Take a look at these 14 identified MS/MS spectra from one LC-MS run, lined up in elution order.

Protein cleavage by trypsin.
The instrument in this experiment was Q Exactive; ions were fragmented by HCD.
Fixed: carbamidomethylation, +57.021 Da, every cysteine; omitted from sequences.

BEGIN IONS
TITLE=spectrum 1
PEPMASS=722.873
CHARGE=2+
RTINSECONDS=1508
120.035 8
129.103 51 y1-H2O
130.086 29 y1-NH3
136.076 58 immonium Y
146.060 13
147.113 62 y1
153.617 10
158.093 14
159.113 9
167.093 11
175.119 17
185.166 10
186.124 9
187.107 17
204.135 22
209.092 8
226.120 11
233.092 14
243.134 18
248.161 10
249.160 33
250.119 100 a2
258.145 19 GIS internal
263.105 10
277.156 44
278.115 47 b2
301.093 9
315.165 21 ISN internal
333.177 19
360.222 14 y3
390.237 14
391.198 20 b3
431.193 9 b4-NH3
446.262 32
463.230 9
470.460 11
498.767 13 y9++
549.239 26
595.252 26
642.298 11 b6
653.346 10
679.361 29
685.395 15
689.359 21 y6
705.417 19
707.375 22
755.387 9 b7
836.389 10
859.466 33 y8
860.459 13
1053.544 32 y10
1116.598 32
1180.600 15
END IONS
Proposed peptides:
1) NYIGHGISNQNVK via the M+1 peak (high)
Molecular formula: C62H98N20O20; Precursor neutral mass: 1443.731 Da (M+1 peak); Order not fixed by the main ion series: N1-Y2, S8-Q10, N11-V12

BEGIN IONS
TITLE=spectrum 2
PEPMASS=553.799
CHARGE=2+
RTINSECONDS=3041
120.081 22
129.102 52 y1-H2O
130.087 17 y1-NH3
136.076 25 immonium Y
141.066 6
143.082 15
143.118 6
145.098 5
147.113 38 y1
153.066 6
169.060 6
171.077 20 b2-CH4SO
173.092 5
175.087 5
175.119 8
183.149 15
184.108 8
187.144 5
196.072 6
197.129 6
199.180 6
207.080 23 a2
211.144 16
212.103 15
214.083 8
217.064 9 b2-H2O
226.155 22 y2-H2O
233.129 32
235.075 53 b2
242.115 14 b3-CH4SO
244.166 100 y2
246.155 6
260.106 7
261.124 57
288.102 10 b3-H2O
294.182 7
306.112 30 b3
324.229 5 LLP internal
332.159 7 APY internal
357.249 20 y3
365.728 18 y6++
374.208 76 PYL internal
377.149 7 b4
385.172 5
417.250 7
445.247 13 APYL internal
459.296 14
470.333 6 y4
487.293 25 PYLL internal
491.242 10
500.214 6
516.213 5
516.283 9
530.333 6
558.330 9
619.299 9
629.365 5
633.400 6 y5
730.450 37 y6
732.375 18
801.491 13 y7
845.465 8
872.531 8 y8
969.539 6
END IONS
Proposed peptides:
1) M[Oxidation]SAAPYLLPK (high)
Molecular formula: C51H83N11O14S; Precursor neutral mass: 1105.583 Da; Order not fixed by the main ion series: M1-S2

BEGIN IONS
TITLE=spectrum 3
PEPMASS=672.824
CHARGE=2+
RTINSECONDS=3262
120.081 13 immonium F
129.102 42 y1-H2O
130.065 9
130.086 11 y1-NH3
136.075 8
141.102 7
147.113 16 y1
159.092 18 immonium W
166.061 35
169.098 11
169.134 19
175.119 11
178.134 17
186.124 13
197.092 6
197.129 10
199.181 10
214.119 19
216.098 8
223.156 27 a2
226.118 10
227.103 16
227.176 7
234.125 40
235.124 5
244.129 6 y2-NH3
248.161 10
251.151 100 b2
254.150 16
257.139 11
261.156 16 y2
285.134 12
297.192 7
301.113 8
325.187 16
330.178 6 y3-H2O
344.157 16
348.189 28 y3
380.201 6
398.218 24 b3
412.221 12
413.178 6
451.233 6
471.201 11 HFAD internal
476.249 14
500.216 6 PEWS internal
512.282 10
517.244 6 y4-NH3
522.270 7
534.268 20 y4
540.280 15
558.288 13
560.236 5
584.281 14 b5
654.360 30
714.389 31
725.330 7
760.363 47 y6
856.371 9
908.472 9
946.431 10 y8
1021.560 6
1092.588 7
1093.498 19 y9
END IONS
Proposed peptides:
1) LHFADPEWSNK via the M+1 peak (high)
Molecular formula: C62H86N16O18; Precursor neutral mass: 1343.633 Da (M+1 peak); Order not fixed by the main ion series: L1-H2, A4-D5, P6-E7

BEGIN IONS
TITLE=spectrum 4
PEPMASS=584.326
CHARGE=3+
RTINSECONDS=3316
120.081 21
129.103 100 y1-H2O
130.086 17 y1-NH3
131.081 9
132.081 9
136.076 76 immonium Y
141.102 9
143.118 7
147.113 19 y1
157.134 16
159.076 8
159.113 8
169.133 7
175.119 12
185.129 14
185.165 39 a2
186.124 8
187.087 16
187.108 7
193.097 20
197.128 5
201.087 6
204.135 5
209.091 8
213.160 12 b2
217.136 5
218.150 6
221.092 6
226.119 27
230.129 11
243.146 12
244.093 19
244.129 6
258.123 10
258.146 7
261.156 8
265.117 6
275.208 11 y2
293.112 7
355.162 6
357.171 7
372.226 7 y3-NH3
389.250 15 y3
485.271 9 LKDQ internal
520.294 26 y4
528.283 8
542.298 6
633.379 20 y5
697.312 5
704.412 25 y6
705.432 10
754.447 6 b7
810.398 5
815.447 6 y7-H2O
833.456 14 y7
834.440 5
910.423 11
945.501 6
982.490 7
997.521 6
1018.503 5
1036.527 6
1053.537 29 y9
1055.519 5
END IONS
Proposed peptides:
1) VLKDQIGYEALMNKK via the M+1 peak (high)
Molecular formula: C78H132N20O23S; Precursor neutral mass: 1749.956 Da (M+1 peak); Order not fixed by the main ion series: V1-L2, K3-I6

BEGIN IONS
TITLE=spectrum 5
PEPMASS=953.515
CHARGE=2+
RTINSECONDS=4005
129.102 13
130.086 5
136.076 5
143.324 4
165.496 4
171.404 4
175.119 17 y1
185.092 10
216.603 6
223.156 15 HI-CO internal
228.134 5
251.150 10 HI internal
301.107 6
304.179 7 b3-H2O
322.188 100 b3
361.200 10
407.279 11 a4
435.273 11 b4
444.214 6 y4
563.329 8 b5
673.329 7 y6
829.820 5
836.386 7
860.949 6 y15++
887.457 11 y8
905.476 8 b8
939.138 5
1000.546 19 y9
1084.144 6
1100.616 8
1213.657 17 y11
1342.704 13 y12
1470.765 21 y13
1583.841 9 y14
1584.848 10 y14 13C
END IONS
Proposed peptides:
1) IAHIQENVLTIQTGPDR via the M+1 peak (high)
Molecular formula: C82H137N25O27; Precursor neutral mass: 1905.015 Da (M+1 peak); Order not fixed by the main ion series: I1-A2, N7-V8, T10-I11, Q12-T13, G14-D16

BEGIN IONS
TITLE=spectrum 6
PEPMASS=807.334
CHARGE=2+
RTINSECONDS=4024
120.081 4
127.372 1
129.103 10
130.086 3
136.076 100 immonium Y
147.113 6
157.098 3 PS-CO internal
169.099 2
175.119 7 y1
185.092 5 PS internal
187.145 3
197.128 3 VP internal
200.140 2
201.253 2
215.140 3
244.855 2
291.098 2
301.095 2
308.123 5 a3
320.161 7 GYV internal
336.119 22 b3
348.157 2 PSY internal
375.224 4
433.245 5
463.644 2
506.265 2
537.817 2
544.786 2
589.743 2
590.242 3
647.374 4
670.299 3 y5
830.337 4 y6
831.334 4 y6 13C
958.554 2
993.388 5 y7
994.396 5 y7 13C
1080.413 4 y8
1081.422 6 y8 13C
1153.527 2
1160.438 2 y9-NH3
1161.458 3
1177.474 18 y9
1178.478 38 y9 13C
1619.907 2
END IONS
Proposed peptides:
1) DGYVPSYCTACYR via the M+2 peak (high)
Molecular formula: C69H98N18O23S2; Precursor neutral mass: 1612.653 Da (M+2 peak); Order not fixed by the main ion series: D1-Y3, T9-Y12

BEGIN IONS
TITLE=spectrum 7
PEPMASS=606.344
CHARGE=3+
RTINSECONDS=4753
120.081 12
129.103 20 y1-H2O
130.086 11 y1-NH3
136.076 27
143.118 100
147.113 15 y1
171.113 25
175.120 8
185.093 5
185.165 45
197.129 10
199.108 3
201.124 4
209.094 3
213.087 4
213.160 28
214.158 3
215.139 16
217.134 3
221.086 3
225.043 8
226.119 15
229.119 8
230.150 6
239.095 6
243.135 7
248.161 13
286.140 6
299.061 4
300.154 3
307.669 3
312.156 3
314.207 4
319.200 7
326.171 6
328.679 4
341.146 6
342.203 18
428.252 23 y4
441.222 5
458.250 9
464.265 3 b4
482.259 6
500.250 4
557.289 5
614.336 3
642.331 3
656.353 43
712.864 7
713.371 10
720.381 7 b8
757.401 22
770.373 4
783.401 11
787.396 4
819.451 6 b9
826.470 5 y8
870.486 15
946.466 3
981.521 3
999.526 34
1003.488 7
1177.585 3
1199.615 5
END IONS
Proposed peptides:
1) NVHLGAGAVVAGVLEPPSK via the M+2 peak (fairly high)
Molecular formula: C81H135N23O24; Precursor neutral mass: 1816.010 Da (M+2 peak); Order not fixed by the main ion series: N1-L4, G5-A8, V10-A11, G12-E15, P16-S18

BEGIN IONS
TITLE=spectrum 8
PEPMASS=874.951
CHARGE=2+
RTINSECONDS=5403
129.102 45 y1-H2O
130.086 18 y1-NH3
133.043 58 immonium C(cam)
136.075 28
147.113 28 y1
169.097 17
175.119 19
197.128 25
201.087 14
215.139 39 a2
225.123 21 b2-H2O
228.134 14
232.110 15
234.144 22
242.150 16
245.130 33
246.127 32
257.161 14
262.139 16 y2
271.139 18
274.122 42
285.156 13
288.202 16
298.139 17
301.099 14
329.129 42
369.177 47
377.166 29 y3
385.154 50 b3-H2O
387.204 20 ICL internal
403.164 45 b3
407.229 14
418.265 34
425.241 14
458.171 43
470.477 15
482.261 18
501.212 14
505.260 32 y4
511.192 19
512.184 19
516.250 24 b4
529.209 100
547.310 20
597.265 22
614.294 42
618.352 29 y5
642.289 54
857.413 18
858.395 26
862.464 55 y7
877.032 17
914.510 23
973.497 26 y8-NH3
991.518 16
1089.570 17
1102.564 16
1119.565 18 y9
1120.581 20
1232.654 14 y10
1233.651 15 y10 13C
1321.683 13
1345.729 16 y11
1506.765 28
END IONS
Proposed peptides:
1) EICLLEQPFIKDDK via the M+1 peak (high)
Molecular formula: C78H126N18O25S; Precursor neutral mass: 1747.887 Da (M+1 peak); Order not fixed by the main ion series: E1-C3, E6-Q7, P8-F9

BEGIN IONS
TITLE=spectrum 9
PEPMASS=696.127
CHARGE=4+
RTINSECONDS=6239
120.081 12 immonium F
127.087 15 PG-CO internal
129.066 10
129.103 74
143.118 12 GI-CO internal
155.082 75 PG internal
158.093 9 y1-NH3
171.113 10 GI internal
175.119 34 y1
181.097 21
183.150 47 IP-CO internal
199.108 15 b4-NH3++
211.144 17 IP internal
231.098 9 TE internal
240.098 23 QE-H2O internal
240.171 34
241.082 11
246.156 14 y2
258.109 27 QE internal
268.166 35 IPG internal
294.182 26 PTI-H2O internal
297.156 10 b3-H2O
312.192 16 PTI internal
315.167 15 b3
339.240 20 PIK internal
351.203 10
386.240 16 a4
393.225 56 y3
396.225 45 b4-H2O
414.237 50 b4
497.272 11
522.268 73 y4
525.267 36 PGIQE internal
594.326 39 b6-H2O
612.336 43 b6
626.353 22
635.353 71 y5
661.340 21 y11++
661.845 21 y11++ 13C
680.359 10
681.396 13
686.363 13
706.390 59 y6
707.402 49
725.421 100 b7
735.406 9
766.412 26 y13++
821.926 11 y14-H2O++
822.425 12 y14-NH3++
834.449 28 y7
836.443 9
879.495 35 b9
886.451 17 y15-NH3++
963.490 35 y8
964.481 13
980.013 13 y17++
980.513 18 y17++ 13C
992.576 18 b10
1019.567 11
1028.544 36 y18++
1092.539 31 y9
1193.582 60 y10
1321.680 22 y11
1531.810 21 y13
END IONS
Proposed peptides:
1) KADVPTIPGIQEPIKTEEQALEFAR via the M+1 peak (high)
Molecular formula: C124H202N32O40; Precursor neutral mass: 2780.479 Da (M+1 peak); Order not fixed by the main ion series: K1-D3, P5-T6, Q11-E12, P13-I14

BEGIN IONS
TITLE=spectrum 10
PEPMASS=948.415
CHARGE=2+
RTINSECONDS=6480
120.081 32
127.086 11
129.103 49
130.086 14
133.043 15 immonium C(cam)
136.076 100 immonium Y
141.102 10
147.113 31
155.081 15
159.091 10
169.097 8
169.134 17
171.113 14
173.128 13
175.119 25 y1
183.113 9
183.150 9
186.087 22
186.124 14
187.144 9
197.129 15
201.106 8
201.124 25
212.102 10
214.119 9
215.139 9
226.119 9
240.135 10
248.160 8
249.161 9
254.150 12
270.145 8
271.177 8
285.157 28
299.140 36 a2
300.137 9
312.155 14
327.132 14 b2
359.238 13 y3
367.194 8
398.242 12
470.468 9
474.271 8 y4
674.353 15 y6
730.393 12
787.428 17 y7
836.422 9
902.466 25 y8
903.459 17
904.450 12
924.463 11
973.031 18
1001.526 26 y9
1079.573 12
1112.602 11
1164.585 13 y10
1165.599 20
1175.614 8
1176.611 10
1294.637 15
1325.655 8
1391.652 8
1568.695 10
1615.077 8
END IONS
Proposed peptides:
1) YYGGCEYVDIAEDLAR via the M+2 peak (fairly high)
Molecular formula: C83H120N20O29S; Precursor neutral mass: 1894.815 Da (M+2 peak); Order not fixed by the main ion series: G3-E6, A11-E12, L14-A15

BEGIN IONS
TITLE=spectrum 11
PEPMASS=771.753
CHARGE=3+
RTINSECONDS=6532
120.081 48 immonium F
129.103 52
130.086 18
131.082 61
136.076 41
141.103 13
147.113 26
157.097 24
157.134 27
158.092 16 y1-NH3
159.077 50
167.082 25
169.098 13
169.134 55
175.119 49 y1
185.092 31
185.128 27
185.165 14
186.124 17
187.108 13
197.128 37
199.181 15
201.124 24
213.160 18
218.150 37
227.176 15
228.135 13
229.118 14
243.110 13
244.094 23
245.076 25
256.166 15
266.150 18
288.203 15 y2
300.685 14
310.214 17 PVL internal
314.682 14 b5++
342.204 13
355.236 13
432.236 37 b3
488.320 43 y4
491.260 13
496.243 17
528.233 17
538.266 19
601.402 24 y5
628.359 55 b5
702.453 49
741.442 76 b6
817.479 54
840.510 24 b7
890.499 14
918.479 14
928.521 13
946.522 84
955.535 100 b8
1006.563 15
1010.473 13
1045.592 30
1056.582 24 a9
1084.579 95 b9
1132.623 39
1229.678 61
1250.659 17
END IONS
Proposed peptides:
1) RFQPVLVDEPTIEDAISILR via the M+2 peak (fairly high)
Molecular formula: C104H171N27O32; Precursor neutral mass: 2312.237 Da (M+2 peak); Order not fixed by the main ion series: R1-Q3, P4-V5, P10-A15, S17-I18

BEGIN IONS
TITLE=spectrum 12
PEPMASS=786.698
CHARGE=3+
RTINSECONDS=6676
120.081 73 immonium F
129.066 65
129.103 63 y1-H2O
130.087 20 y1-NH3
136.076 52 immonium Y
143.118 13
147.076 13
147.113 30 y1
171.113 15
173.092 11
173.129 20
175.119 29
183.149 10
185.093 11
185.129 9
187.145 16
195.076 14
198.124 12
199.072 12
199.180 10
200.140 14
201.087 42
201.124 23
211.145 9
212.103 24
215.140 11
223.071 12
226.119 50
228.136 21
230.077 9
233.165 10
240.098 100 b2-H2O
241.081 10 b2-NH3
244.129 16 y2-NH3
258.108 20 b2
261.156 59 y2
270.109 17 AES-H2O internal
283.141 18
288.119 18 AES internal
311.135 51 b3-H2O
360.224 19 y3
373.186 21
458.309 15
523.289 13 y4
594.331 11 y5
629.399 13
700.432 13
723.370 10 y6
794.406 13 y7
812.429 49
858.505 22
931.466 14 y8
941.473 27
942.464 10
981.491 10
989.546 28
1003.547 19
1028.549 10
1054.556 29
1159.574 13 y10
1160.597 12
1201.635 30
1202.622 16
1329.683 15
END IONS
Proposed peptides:
1) EQAESLFDNYLDHAEAYVNK via the M+2 peak (high)
Molecular formula: C104H150N26O37; Precursor neutral mass: 2357.072 Da (M+2 peak); Order not fixed by the main ion series: E1-Q2, A3-Y10, L11-D12

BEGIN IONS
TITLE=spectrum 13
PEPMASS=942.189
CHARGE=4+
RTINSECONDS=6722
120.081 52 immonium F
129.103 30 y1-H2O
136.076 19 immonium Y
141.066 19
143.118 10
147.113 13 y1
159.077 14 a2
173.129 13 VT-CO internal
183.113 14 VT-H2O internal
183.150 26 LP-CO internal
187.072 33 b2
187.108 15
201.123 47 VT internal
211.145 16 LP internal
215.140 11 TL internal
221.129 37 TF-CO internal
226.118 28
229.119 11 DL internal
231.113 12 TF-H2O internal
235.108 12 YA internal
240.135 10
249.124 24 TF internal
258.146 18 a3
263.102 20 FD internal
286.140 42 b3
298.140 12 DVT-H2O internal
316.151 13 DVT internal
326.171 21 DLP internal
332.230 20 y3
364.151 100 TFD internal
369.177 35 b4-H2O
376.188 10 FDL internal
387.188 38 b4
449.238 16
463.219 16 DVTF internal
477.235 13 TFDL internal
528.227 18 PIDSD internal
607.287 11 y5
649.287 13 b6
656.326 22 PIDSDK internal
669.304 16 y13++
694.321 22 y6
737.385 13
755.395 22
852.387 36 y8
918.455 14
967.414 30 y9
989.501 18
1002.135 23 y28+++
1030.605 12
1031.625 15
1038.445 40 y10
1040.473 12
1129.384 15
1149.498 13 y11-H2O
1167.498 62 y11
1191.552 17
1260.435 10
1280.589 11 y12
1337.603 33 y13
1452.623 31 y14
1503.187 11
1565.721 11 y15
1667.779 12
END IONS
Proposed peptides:
1) ADVTFDLPIDSDKVYASDFTLN[Deamidated]GIEADSASCDGKK (high)
Molecular formula: C162H249N39O62S; Precursor neutral mass: 3764.727 Da; Order not fixed by the main ion series: A1-D2, F5-D6, P8-T20, S28-A29, C31-D32, G33-K34

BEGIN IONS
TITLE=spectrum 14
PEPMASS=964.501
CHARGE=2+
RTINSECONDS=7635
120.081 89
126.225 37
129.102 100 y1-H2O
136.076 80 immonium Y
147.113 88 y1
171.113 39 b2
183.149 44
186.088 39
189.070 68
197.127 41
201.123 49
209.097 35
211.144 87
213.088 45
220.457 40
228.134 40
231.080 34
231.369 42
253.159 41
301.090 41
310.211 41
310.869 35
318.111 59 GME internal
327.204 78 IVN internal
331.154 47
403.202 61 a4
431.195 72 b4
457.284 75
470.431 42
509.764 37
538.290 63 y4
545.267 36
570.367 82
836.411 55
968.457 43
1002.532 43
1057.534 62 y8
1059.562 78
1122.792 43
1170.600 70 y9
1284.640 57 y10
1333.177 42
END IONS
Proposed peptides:
1) IGMEIVNIVEQYYLDK via the M+1 peak (fairly high)
Molecular formula: C88H139N19O27S; Precursor neutral mass: 1926.987 Da (M+1 peak); Order not fixed by the main ion series: I1-G2, M3-E4, I5-V6, V9-Y12, Y13-D15